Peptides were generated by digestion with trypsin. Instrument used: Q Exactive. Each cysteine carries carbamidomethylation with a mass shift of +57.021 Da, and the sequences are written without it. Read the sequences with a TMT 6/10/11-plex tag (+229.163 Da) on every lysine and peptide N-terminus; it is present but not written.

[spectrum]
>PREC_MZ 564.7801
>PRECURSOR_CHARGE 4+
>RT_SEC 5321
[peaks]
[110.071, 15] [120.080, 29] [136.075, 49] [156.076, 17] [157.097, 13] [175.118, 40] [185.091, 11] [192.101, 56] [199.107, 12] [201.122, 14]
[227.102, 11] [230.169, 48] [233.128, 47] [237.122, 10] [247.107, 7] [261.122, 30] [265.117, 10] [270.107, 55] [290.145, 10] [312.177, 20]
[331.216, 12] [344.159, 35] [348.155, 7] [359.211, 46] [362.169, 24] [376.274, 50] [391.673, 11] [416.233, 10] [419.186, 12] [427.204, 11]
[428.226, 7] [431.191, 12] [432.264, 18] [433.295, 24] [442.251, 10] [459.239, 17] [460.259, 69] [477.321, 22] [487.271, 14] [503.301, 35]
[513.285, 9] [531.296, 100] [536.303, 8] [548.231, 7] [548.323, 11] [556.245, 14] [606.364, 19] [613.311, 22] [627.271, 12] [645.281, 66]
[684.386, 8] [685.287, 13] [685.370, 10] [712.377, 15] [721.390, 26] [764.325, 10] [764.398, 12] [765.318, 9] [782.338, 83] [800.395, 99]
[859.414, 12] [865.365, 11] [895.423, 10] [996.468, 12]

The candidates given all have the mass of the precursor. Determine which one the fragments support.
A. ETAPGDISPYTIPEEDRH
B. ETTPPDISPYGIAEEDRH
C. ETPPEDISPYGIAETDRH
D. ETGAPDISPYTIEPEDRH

Select A (ETAPGDISPYTIPEEDRH).

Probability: 99%
Interpreted peaks: b(3) = 531.296; b(6) = 800.395; y(6) = 782.338; b(2) = 460.259; int(PGD) = 270.107; immonium Y = 136.075; intact tag = 230.169; int(PY-CO) = 233.128; b(1) = 359.211; int(PYT-H2O) = 344.159; a(3) = 503.301; int(PY) = 261.122; int(PYT) = 362.169; y(2) = 312.177; a(2) = 432.264; y(1) = 156.076; immonium H = 110.071; int(IS) = 201.122; y(4) = 556.245; int(SP-CO) = 157.097; y(5) = 685.287; int(PEEDR) = 627.271; a(1) = 331.216; int(PE-CO) = 199.107; y(8) = 996.468; int(PE) = 227.102; int(SP) = 185.091; y(3) = 427.204; y(6)²⁺ = 391.673; b(5) = 685.370; int(YT-CO) = 237.122; b(2)-H2O = 442.251; y(7) = 895.423; int(YT) = 265.117; y(6)-H2O = 764.325; b(3)-H2O = 513.285; y(6)-NH3 = 765.318; int(YT-H2O) = 247.107; int(SPY) = 348.155